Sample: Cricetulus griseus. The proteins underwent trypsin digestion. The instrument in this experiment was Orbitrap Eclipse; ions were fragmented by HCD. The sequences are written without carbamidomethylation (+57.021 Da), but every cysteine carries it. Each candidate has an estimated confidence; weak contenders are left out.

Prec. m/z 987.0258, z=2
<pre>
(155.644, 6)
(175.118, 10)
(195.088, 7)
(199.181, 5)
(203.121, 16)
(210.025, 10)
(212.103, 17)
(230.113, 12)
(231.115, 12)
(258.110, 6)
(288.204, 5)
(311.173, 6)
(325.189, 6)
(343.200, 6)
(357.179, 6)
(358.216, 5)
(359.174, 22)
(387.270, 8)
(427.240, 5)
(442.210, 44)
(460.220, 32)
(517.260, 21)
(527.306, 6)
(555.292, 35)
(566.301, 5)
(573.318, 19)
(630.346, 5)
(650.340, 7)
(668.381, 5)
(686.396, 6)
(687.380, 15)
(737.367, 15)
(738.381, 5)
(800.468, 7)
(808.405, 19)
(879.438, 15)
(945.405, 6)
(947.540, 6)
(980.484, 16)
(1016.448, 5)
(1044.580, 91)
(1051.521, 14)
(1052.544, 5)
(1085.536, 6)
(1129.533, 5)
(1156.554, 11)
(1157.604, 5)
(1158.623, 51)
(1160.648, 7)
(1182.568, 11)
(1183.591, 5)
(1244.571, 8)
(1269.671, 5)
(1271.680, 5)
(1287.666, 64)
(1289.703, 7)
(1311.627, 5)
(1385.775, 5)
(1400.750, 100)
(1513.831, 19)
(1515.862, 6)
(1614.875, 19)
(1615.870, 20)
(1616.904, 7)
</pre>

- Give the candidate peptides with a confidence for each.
  MVQTIIENPFLNGEVIR, probability 99%

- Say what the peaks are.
  175.118	y1+
288.204	y2+
387.270	y3+
687.380	y6+
800.468	y7+
947.540	y8+
1044.580	y9+
1158.623	y10+
1287.666	y11+
1513.831	y13+
1614.875	y14+
231.115	b2+
359.174	b3+
460.220	b4+
686.396	b6+
442.210	b4-H2O+
555.292	b5-H2O+
668.381	b6-H2O+
1156.554	b10-NH3+
1269.671	b11-NH3+
203.121	a2+
212.103	int NP
230.113	int QT
357.179	int IEN
1615.870	y14+ 13C

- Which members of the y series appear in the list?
  y1, y2, y3, y6, y7, y8, y9, y10, y11, y13 and y14.